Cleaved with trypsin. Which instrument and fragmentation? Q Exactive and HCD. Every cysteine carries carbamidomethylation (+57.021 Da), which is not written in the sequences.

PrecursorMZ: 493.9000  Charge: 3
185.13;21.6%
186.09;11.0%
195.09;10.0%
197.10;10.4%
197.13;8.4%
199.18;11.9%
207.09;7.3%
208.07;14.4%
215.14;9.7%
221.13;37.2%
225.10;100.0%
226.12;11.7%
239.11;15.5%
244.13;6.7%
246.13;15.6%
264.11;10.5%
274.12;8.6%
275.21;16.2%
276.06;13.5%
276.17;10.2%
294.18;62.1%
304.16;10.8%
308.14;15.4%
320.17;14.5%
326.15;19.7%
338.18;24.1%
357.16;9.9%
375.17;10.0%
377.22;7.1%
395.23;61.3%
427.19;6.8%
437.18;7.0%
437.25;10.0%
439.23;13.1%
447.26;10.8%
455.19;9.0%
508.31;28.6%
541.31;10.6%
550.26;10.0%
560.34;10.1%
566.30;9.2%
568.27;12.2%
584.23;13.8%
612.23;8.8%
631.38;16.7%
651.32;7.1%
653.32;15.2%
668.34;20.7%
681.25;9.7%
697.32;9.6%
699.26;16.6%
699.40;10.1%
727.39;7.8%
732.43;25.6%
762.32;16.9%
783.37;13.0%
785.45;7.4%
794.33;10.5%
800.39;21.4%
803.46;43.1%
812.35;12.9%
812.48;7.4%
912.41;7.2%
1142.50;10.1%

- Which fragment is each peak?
  m/z 276.17: y2-H2O+
m/z 294.18: y2+
m/z 308.14: SHT-H2O internal
m/z 320.17: b3-H2O+
m/z 326.15: SHT internal
m/z 338.18: b3+
m/z 357.16: CLT-H2O internal
m/z 375.17: CLT internal
m/z 377.22: y3-H2O+
m/z 395.23: y3+
m/z 427.19: y10+++
m/z 439.23: b4+
m/z 455.19: SHTE internal
m/z 508.31: y4+
m/z 550.26: b5-H2O+
m/z 568.27: b5+
m/z 651.32: y5-NH3+
m/z 668.34: y5+
m/z 697.32: b6+
m/z 783.37: y6+
m/z 794.33: b7-H2O+
m/z 812.35: b7+
m/z 912.41: y7+
m/z 1142.50: y9+

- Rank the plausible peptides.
  ISHTEEDCLTFK
How sure: secure, 99%